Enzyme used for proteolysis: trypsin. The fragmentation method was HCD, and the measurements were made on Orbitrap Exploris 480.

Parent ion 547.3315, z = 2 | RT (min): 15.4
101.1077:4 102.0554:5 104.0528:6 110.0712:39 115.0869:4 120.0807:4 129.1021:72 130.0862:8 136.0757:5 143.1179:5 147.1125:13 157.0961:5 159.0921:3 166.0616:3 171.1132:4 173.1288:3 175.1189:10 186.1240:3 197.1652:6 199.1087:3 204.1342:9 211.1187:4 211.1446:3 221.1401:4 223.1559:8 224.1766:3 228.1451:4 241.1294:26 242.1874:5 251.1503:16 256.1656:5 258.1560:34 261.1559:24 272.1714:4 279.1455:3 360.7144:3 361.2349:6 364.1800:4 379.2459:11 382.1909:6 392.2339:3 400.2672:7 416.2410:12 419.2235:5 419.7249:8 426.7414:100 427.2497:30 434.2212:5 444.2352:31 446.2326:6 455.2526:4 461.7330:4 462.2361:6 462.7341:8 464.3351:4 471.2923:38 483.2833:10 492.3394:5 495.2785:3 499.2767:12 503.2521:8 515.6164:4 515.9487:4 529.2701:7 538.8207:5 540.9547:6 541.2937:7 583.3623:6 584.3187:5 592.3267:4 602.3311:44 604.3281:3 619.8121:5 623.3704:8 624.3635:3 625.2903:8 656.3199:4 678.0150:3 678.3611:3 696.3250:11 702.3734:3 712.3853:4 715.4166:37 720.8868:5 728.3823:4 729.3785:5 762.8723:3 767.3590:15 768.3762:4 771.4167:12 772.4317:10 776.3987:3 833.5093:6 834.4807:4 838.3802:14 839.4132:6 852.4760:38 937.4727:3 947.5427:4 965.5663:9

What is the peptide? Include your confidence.
KIHIMPIGGK (very strong, 99%)

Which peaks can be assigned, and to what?
426.7414: y8²⁺ | 129.1021: y1-H2O | 602.3311: y6 | 110.0712: imm. H | 471.2923: y5 | 852.4760: y8 | 715.4166: y7 | 261.1559: y3 | 251.1503: internal-IH | 147.1125: y1 | 379.2459: b3 | 483.2833: y9²⁺ | 965.5663: y9 | 204.1342: y2 | 623.3704: b5 | 223.1559: internal-IH-CO | 130.0862: y1-NH3 | 382.1909: internal-HIM | 833.5093: b7 | 104.0528: imm. M | 361.2349: b3-H2O | 242.1874: b2 | 143.1179: internal-IG-CO | 538.8207: precursor-NH3²⁺ | 171.1132: internal-IG | 947.5427: b9 | 101.1077: a1 | 186.1240: y2-H2O | 495.2785: internal-IHIM | 211.1446: internal-PI | 224.1766: b2-H2O | 360.7144: b6²⁺

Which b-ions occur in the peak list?
b2, b3, b5, b6, b7 and b9.

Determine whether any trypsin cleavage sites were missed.
The enzyme failed to cut after K1, giving a count of 1.

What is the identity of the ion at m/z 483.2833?
The annotation at m/z 483.2833 is y9²⁺, which stands for the last 9 residues (IHIMPIGGK), charge 2+.

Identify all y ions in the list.
y1, y2, y3, y5, y6, y7, y8 and y9.